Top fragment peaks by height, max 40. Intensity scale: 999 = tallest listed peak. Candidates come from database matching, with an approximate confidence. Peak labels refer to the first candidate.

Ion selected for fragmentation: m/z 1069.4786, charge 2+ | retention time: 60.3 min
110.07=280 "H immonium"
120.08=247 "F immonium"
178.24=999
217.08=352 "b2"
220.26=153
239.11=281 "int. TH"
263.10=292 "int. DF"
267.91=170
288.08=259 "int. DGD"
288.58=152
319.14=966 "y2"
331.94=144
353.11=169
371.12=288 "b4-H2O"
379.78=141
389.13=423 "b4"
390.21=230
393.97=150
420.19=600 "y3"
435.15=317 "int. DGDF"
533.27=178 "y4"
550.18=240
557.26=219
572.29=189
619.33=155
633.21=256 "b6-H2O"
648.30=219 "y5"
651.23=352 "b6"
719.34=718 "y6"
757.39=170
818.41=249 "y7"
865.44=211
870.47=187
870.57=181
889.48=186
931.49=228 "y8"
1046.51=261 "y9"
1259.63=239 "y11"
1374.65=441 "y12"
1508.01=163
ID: TDGDFDIDNVDLVADITHY, 0.99
PTMs: none; Elemental formula: C93H136N22O36; Monoisotopic mass: 2136.9488 Da; Precursor error: -2.9 ppm; Explained intensity: 64%; Backbone bonds with an ion: 13 of 18; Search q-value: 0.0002

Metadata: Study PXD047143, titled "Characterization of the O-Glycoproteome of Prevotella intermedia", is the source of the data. The sample comes from Prevotella intermedia ATCC 25611 = DSM 20706. Sample conditions: strain: ATCC 25611. The sample was digested using trypsin. Acquisition was done on Orbitrap Fusion Lumos.